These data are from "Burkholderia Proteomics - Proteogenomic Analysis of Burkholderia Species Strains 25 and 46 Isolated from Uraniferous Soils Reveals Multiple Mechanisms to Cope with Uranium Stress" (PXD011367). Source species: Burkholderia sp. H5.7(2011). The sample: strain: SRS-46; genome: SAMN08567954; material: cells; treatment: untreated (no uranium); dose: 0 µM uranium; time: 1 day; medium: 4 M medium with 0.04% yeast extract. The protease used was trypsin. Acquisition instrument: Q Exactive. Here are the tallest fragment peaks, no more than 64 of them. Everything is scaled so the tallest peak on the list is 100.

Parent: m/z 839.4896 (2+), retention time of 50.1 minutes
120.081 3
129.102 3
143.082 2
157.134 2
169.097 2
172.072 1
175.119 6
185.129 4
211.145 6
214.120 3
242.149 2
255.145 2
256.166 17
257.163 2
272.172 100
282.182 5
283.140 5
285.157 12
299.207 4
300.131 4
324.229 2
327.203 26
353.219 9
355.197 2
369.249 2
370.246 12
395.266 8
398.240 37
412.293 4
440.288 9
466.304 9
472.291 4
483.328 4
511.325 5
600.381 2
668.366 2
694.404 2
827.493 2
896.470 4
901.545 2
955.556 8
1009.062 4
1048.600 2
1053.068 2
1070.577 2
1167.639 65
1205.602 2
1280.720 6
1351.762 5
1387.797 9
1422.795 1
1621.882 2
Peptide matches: {"AALAALPDGATLLIDPR": "high"}
Modified residues: none
Molecular formula: C75H128N20O23
Calculated mass: 1676.9461 Da
Explained intensity: 76%
Bonds covered: 10 of 16
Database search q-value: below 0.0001
Precursor neutral mass: 1676.965 Da
Peak identities:
120.081 3 ?
129.102 3 ?
143.082 2 b2
157.134 2 int(AL-CO)
169.097 2 ?
172.072 1 ?
175.119 6 y1
185.129 4 int(AL)
211.145 6 int(LP)
214.120 3 ?
242.149 2 ?
255.145 2 y2-NH3
256.166 17 b3
257.163 2 ?
272.172 100 y2
282.182 5 int(ALP)
283.140 5 ?
285.157 12 ?
299.207 4 a4
300.131 4 ?
324.229 2 ?
327.203 26 b4
353.219 9 int(AALP)
355.197 2 ?
369.249 2 int(LAAL)
370.246 12 a5
395.266 8 ?
398.240 37 b5
412.293 4 ?
440.288 9 ?
466.304 9 ?
472.291 4 ?
483.328 4 a6
511.325 5 b6
600.381 2 ?
668.366 2 ?
694.404 2 ?
827.493 2 y7
896.470 4 ?
901.545 2 ?
955.556 8 y9
1009.062 4 ?
1048.600 2 ?
1053.068 2 ?
1070.577 2 y10
1167.639 65 y11
1205.602 2 ?
1280.720 6 y12
1351.762 5 y13
1387.797 9 ?
1422.795 1 y14
1621.882 2 ?
Probably co-isolated: GNQLSPGQLSFPLEFSTIKPSLR, charge 3, m/z 839.45; its peaks: 172.072: b2, 300.131: b3, 472.291: y4, 600.381: y5, 901.545: y8, 1387.797: y12